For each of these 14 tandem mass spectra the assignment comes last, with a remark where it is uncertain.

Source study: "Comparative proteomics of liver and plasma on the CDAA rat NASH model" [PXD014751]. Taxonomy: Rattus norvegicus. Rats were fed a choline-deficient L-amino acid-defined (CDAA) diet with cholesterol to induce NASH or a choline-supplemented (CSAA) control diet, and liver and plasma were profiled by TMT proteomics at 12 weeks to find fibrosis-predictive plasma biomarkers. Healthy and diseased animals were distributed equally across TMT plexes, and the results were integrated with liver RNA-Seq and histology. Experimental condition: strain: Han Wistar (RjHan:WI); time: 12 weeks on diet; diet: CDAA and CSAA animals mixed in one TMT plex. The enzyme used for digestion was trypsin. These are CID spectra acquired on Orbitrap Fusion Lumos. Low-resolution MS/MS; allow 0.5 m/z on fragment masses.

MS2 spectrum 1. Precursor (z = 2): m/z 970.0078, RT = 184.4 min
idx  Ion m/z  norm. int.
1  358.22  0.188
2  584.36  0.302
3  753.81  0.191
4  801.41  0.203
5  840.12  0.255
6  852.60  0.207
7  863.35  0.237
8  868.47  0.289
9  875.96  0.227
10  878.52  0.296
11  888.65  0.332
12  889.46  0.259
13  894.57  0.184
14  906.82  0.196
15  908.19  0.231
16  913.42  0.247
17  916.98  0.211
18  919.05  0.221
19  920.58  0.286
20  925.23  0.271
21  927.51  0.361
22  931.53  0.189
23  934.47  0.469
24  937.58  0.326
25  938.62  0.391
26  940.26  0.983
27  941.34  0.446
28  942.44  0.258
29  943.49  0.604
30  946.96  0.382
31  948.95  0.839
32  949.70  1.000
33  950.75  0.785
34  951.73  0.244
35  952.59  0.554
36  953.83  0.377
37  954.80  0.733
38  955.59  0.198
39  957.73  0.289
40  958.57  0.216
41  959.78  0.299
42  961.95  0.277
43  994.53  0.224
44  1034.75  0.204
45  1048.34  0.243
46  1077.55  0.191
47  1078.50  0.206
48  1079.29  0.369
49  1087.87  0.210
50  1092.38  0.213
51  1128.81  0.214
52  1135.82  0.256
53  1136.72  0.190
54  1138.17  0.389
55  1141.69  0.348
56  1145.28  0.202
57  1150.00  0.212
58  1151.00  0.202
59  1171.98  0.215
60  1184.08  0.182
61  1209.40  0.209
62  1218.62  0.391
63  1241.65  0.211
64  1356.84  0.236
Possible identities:
- (+229.16)-QVLEELNQGDYFVR | 65%
- (+229.16)-WDPGTVPRAPSHFSR | 5%
- something unlisted | 30%
Different peptides fit this precursor.
Fragment annotation, taking the likeliest candidate: 584.36 y4, 358.22 b1, 913.42 a6

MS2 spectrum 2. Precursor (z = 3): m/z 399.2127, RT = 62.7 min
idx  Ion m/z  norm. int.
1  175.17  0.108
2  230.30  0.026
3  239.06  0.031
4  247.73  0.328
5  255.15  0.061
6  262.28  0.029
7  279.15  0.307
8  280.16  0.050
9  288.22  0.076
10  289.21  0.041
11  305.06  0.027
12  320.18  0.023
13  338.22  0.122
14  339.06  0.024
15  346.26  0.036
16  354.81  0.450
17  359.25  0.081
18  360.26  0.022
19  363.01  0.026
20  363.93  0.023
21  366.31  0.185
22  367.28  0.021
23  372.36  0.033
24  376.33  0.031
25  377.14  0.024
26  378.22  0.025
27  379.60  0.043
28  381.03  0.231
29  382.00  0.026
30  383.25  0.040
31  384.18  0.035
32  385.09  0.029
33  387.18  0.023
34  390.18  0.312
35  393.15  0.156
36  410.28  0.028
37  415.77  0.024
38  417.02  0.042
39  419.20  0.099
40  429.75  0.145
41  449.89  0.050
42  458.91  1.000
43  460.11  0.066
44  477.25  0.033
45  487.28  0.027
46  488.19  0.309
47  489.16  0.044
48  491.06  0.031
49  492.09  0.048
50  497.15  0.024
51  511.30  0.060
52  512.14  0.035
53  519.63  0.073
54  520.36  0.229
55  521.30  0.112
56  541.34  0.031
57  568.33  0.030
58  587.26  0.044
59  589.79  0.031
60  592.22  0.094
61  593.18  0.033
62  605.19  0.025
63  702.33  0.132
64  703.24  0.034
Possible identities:
- (+229.16)-ETFTAQNR | 90%
- (+229.16)-EEVDRYR | 5%
Different peptides fit this precursor.
Modified residues: a TMT 6/10/11-plex tag on the N-terminus
Chemical formula: C48[13C]4H83N14[15N]O17
Monoisotopic mass: 1194.6196 Da
Fragment annotation, taking the likeliest candidate: 175.17 y1, 488.19 y4, 419.20 y7++, 359.25 b1, 354.81 b4++, 390.18 b5++, 360.26 b1 M+1, 489.16 y4 M+1

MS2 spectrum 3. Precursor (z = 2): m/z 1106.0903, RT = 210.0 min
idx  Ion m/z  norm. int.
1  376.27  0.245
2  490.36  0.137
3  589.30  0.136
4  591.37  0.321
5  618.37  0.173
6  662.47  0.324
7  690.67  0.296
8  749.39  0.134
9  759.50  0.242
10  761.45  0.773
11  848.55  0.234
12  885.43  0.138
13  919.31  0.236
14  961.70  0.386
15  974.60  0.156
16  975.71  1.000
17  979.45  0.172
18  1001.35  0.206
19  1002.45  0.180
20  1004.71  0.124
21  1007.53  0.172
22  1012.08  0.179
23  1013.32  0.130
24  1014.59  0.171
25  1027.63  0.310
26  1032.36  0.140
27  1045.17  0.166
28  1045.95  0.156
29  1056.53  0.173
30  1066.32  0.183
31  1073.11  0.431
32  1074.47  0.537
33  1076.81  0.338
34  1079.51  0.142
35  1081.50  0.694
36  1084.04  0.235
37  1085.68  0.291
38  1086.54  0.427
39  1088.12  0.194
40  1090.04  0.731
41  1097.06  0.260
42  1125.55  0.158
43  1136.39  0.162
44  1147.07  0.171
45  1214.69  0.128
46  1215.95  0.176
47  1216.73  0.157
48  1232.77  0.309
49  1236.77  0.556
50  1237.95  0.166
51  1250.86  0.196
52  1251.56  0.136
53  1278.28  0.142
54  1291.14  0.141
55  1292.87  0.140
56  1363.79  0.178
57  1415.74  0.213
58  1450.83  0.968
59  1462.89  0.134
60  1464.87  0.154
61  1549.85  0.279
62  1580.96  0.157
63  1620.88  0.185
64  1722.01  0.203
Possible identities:
- (+229.16)-FLTAVSMEQPEMLEK(+229.16) | 99%
Modified residues: a TMT 6/10/11-plex tag on the N-terminus and a TMT 6/10/11-plex tag on K15
Chemical formula: C93[13C]8H165N19[15N]2O29S2
Monoisotopic mass: 2210.1733 Da
Taxon: Rattus norvegicus
Fragment annotation: 376.27 y1, 618.37 y3, 749.39 y4, 975.71 y6, 1232.77 y8, 1363.79 y9, 1450.83 y10, 1549.85 y11, 1620.88 y12, 1722.01 y13, 490.36 b2, 591.37 b3, 662.47 b4, 761.45 b5, 848.55 b6, 979.45 b7, 1236.77 b9, 1462.89 b11, 1085.68 y7-H2O, 1214.69 y8-H2O, 961.70 b7-H2O, 1097.06 p-H2O++, 1237.95 b9 M+1

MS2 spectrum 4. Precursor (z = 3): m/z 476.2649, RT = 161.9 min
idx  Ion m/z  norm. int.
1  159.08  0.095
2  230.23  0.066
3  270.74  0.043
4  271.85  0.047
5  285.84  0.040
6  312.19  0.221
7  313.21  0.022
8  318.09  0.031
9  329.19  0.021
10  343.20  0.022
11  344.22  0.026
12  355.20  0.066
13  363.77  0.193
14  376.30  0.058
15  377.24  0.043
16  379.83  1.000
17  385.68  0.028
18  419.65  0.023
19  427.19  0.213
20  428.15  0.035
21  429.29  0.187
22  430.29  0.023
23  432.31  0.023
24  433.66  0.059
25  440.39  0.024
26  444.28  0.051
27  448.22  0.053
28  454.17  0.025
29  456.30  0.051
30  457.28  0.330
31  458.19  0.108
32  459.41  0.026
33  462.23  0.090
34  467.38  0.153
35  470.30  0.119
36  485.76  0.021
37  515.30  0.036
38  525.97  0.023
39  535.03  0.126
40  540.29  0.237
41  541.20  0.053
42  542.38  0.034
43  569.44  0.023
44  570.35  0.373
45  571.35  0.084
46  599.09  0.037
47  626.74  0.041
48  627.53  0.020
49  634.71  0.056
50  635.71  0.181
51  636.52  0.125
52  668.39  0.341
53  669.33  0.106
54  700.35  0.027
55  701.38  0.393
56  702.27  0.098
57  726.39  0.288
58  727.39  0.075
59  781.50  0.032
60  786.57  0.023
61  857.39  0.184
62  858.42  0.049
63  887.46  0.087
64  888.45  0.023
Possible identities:
- (+229.16)-NIIMWLDHR | 99%
Modified residues: a TMT 6/10/11-plex tag on the N-terminus
Chemical formula: C62[13C]4H104N17[15N]O15S
Monoisotopic mass: 1425.7754 Da
Taxon: Rattus norvegicus
Fragment annotation: 312.19 y2, 427.19 y3, 540.29 y4, 270.74 y4++, 726.39 y5, 363.77 y5++, 857.39 y6, 485.76 y7++, 344.22 b1, 457.28 b2, 570.35 b3, 701.38 b4, 887.46 b5, 444.28 b5++, 429.29 a2 or y6++, 470.30 p-H2O+++, 159.08 W immonium, 428.15 y3 M+1, 458.19 b2 M+1, 541.20 y4 M+1, 571.35 b3 M+1, 702.27 b4 M+1, 727.39 y5 M+1, 858.42 y6 M+1, 888.45 b5 M+1

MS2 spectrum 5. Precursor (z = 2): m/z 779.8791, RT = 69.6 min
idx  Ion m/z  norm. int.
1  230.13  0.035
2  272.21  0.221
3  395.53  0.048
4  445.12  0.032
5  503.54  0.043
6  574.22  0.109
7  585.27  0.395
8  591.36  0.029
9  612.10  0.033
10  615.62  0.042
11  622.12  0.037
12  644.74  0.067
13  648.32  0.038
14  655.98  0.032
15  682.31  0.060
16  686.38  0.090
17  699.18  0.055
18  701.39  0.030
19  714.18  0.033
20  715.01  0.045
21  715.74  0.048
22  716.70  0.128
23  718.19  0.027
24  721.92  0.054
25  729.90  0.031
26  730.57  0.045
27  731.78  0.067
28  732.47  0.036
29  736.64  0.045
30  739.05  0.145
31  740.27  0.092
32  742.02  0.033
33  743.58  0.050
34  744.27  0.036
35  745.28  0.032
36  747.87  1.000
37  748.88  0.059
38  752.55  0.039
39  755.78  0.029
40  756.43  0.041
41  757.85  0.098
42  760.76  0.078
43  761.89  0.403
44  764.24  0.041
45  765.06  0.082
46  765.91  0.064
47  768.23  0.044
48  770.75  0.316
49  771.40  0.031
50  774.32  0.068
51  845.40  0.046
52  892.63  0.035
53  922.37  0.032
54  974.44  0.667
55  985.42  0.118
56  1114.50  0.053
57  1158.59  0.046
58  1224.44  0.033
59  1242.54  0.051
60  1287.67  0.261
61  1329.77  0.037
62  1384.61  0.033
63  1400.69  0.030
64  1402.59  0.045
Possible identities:
- (+229.16)-SQEAEAEPSEPR | 99%
Modified residues: a TMT 6/10/11-plex tag on the N-terminus
Chemical formula: C61[13C]4H104N17[15N]O26
Monoisotopic mass: 1557.7474 Da
Taxon: Rattus norvegicus
Fragment annotation: 272.21 y2, 585.27 y5, 985.42 y9, 1114.50 y10, 1242.54 y11, 445.12 b2, 574.22 b3, 774.32 b5, 845.40 b6, 974.44 b7, 1158.59 b9, 1287.67 b10, 1384.61 b11, 1224.44 y11-H2O, 756.43 b5-H2O, 770.75 p-H2O++

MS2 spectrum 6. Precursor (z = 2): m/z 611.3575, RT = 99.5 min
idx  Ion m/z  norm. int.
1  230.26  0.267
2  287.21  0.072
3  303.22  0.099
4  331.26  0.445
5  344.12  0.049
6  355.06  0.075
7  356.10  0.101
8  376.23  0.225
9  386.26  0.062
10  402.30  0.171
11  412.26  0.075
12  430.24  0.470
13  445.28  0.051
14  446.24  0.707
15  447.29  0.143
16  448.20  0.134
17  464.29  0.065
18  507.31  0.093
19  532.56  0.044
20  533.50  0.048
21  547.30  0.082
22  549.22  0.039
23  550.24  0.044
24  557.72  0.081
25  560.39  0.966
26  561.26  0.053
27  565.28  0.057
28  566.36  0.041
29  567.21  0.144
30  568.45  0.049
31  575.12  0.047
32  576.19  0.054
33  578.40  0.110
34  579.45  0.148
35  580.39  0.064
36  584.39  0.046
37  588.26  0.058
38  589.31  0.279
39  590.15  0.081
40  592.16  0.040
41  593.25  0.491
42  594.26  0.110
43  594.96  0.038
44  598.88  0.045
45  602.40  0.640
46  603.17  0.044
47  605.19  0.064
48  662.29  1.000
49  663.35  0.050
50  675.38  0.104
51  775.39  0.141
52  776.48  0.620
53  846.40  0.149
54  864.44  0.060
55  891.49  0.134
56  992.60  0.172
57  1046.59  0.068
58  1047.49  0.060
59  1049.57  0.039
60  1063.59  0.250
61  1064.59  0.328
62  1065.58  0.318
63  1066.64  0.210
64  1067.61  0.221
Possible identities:
- (+229.16)-TDTDLAK(+229.16) | 99%
Modified residues: a TMT 6/10/11-plex tag on the N-terminus and a TMT 6/10/11-plex tag on K7
Chemical formula: C47[13C]8H94N10[15N]2O18
Monoisotopic mass: 1220.7018 Da
Fragment annotation: 376.23 y1, 447.29 y2, 560.39 y3, 675.38 y4, 776.48 y5, 891.49 y6, 331.26 b1, 446.24 b2, 547.30 b3, 662.29 b4, 775.39 b5, 846.40 b6, 430.24 y2-NH3, 303.22 a1, 602.40 p-H2O++, 561.26 y3 M+1, 663.35 b4 M+1

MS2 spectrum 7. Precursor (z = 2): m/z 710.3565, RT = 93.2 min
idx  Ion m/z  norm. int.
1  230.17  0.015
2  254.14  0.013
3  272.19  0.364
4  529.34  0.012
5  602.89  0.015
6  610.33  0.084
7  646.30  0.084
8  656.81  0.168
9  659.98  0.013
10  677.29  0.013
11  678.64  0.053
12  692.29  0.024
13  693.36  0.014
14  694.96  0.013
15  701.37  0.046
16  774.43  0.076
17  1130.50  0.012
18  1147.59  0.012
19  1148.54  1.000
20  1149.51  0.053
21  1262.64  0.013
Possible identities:
- (+229.16)-TVGATDC(+57.02)VDPR | 60%
- something unlisted | 40%
Fragment annotation: 272.19 y2, 646.30 y5, 774.43 b6, 1148.54 b9, 254.14 y2-H2O, 1130.50 b9-H2O, 701.37 p-H2O++, 1149.51 b9 M+1

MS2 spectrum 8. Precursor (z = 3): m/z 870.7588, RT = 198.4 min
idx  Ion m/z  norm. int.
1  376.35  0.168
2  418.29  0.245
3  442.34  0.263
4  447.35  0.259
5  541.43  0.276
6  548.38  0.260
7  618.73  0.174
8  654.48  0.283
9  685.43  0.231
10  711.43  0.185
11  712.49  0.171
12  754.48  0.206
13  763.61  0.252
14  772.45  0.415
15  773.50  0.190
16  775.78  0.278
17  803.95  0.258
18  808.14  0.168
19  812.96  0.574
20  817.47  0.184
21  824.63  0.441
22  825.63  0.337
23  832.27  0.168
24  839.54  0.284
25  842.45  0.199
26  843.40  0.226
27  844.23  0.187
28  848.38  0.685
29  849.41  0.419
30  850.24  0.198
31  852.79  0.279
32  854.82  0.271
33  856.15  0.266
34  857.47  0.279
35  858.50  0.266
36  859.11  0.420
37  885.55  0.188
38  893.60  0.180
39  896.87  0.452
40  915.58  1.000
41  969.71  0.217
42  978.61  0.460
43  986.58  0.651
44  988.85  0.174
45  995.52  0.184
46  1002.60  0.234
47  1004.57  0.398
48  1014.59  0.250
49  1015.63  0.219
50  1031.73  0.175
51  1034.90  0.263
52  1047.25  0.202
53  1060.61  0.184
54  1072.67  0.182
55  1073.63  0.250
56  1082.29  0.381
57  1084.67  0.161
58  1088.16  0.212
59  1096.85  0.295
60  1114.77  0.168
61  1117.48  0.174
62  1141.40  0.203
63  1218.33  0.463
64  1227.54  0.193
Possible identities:
- (+229.16)-LVATDGAFSM(+15.99)DGDVAPLQEIC(+57.02)R | 60%
- something unlisted | 40%
Fragment annotation: 915.58 y7, 986.58 y8, 442.34 b2, 857.47 b7, 1004.57 b8, 763.61 b13++, 812.96 b14++, 848.38 b15++, 896.87 b16++, 1082.29 b19++, 1218.33 b21++, 711.43 b5-H2O, 754.48 b13-H2O++, 803.95 y14++ or b14-H2O++, 839.54 b7-H2O or b15-H2O++

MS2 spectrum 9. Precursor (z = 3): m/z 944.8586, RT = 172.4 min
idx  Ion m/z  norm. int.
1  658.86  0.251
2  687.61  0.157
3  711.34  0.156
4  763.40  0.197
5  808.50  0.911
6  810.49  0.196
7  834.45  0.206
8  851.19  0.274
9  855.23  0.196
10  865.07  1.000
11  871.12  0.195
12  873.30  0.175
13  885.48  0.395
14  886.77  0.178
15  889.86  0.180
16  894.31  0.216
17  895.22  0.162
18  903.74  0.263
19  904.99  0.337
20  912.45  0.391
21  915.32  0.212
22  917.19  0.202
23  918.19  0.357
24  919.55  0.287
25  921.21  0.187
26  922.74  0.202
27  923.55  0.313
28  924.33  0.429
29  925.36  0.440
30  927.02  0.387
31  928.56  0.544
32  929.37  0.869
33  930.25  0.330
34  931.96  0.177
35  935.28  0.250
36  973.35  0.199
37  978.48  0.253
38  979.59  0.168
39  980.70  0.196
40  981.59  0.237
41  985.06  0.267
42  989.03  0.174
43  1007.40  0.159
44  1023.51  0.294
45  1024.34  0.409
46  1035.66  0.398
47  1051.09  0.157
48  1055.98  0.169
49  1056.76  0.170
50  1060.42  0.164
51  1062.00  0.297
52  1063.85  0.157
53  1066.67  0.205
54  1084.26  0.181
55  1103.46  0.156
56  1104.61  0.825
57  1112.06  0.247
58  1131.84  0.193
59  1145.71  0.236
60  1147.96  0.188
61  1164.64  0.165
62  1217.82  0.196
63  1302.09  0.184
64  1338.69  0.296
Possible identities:
- (+229.16)-TLVSVTK(+229.16)EGLELPEDEEEK(+229.16) | 99%
Modified residues: a TMT 6/10/11-plex tag on the N-terminus, a TMT 6/10/11-plex tag on K7 and a TMT 6/10/11-plex tag on K19
Chemical formula: C116[13C]12H213N24[15N]3O43
Monoisotopic mass: 2831.5624 Da
Fragment annotation: 763.40 y4, 1007.40 y6, 1104.61 y7, 1145.71 y16++, 687.61 b9++, 808.50 b11++, 865.07 b12++, 1035.66 b15++, 1164.64 b17++

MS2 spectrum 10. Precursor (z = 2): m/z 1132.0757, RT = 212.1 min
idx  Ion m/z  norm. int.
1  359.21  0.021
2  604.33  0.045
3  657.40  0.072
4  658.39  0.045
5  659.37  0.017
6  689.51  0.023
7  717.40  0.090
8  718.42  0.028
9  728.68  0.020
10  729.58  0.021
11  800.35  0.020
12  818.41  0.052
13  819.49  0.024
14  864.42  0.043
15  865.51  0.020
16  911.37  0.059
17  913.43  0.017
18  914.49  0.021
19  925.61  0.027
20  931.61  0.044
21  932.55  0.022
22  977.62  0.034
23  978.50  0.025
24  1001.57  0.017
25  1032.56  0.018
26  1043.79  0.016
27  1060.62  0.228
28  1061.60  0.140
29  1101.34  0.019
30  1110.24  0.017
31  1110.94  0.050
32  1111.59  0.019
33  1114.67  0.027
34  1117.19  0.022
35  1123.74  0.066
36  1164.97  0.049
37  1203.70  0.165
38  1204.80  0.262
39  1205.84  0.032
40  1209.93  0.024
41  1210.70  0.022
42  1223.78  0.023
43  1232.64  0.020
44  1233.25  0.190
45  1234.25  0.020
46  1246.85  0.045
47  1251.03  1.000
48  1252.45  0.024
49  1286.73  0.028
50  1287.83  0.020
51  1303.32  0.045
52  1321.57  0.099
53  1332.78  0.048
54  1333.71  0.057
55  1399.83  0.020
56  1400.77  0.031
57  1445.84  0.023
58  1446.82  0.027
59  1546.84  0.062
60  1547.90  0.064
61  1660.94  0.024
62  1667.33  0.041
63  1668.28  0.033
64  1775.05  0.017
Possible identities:
- (+229.16)-EMNLTLEPEIFPAATDSR | 99%
Modified residues: a TMT 6/10/11-plex tag on the N-terminus
Chemical formula: C96[13C]4H160N23[15N]O33S
Monoisotopic mass: 2262.1405 Da
Fragment annotation: 864.42 y8, 977.62 y9, 1203.70 y11, 1332.78 y12, 1445.84 y13, 604.33 b3, 818.41 b5, 931.61 b6, 1060.62 b7, 1286.73 b9, 1399.83 b10, 800.35 b5-H2O, 914.49 b6-NH3, 689.51 a4, 1032.56 a7, 717.40 y7 or b4, 819.49 b5 M+1, 865.51 y8 M+1, 932.55 b6 M+1, 978.50 y9 M+1, 1061.60 b7 M+1, 1287.83 b9 M+1

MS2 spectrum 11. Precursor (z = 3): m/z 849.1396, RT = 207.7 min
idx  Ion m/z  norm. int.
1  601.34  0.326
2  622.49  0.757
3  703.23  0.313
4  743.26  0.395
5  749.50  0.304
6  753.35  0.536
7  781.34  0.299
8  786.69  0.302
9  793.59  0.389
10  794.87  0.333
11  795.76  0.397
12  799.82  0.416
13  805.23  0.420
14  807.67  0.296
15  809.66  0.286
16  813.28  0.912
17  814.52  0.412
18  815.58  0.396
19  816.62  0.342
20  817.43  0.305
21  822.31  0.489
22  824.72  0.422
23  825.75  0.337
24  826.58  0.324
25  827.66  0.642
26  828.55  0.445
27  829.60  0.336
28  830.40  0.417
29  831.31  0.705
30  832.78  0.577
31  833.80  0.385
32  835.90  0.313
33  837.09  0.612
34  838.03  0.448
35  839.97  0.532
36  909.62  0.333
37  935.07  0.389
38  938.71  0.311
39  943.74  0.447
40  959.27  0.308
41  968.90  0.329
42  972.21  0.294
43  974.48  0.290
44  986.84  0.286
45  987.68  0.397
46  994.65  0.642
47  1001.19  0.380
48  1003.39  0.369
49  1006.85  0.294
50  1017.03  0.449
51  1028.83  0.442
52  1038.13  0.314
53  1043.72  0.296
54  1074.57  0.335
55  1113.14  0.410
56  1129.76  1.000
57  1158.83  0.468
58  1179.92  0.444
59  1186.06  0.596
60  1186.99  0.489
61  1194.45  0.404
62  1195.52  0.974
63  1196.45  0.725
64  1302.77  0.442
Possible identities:
- (+229.16)-AQEANMSLLDEVLK(+229.16)QEIR | 90%
Modified residues: a TMT 6/10/11-plex tag on the N-terminus and a TMT 6/10/11-plex tag on K14
Chemical formula: C104[13C]8H191N27[15N]2O35S
Monoisotopic mass: 2544.3987 Da
Taxon: Rattus norvegicus
Fragment annotation: 959.27 y14++, 994.65 y15++, 1074.57 b8, 1302.77 b10, 1001.19 b14++, 1129.76 b16++, 1186.06 b17++

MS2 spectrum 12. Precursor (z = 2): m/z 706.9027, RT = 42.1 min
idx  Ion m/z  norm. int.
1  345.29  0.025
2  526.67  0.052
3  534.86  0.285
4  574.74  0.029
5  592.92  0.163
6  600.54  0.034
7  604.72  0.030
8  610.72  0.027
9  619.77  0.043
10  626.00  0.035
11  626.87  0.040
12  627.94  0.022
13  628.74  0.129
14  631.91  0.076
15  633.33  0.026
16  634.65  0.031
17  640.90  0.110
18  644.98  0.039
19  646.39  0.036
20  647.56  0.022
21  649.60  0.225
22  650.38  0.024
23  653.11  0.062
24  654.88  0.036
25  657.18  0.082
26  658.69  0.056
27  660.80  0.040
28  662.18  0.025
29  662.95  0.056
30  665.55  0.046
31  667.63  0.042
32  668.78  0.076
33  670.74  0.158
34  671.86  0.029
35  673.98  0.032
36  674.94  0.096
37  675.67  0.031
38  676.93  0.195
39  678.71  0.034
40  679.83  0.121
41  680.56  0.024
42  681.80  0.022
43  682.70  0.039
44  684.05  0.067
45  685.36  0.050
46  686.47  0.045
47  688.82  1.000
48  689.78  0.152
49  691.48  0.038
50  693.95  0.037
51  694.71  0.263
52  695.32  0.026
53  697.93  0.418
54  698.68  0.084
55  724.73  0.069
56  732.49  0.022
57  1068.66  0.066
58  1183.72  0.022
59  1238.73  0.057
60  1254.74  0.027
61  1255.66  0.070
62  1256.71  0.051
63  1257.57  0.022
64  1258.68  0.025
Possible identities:
- (+229.16)-DNK(+229.16)VHGER | 75%
- something unlisted | 25%
Fragment annotation: 1068.66 y7, 534.86 y7++, 345.29 b1, 1238.73 b7, 697.93 p-H2O++

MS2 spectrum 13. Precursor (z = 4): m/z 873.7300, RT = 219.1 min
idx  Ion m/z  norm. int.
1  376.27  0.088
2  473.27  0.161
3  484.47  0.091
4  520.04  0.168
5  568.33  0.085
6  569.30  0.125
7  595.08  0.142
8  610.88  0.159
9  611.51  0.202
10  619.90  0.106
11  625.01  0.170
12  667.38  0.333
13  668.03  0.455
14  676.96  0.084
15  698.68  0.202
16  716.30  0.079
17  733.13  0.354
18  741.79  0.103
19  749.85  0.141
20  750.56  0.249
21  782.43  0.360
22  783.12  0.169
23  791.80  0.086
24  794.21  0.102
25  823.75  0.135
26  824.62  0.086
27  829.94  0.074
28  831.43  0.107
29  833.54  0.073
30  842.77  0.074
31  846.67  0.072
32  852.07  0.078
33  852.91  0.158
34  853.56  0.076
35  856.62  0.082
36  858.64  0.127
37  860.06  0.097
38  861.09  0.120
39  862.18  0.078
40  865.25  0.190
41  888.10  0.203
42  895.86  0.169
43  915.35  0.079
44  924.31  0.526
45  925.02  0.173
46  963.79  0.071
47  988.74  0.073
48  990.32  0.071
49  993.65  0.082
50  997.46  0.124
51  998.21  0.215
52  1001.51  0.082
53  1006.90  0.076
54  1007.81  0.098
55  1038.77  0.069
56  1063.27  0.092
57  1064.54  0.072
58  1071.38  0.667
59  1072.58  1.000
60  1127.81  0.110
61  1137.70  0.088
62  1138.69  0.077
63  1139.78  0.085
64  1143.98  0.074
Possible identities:
- (+229.16)-GAGLENPVAVTIFFGANDSTLK(+229.16)DENPK(+229.16) | 99%
Modified residues: a TMT 6/10/11-plex tag on the N-terminus, a TMT 6/10/11-plex tag on K22 and a TMT 6/10/11-plex tag on K27
Chemical formula: C148[13C]12H254N35[15N]3O48
Monoisotopic mass: 3490.8916 Da
Taxon: Rattus norvegicus
Fragment annotation: 376.27 y1, 473.27 y2, 716.30 y4, 831.43 y5, 595.08 y6++, 860.06 y11++, 924.31 y13++, 997.46 y14++, 1071.38 y15++, 1127.81 y16++, 1038.77 b9, 1137.70 b10, 749.85 b13++, 823.75 b14++, 852.07 b15++, 569.30 y3-H2O or b10++, 1138.69 b10 M+1

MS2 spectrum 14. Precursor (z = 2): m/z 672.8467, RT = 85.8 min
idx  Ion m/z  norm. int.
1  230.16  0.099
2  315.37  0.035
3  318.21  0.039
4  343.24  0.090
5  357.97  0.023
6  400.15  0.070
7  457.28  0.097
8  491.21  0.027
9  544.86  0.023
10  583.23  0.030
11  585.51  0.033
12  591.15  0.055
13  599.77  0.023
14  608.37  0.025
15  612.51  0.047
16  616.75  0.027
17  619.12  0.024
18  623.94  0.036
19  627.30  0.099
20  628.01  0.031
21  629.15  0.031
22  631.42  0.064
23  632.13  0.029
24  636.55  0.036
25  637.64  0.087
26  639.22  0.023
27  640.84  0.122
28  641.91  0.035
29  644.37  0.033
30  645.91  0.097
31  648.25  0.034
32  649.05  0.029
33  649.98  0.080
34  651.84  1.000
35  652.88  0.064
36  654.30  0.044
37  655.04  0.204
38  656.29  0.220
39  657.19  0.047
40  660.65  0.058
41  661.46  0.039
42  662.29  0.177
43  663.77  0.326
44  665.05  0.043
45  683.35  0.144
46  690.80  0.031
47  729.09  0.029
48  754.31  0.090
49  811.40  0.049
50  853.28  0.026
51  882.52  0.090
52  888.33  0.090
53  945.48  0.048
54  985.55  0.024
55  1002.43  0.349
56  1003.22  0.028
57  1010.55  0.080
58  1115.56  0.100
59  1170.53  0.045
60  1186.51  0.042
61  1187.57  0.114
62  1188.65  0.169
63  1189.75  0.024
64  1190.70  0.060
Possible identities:
- (+229.16)-LGGPEAGAQC(+57.02)R | 99%
Modified residues: a TMT 6/10/11-plex tag on the N-terminus and carbamidomethylation on C10
Chemical formula: C52[13C]4H94N17[15N]O18S
Monoisotopic mass: 1343.6819 Da
Taxon: Rattus norvegicus
Fragment annotation: 662.29 y6, 888.33 y8, 945.48 y9, 1002.43 y10, 343.24 b1, 400.15 b2, 457.28 b3, 683.35 b5, 754.31 b6, 811.40 b7, 882.52 b8, 1010.55 b9, 1170.53 b10, 318.21 y2-NH3, 315.37 a1, 663.77 p-H2O++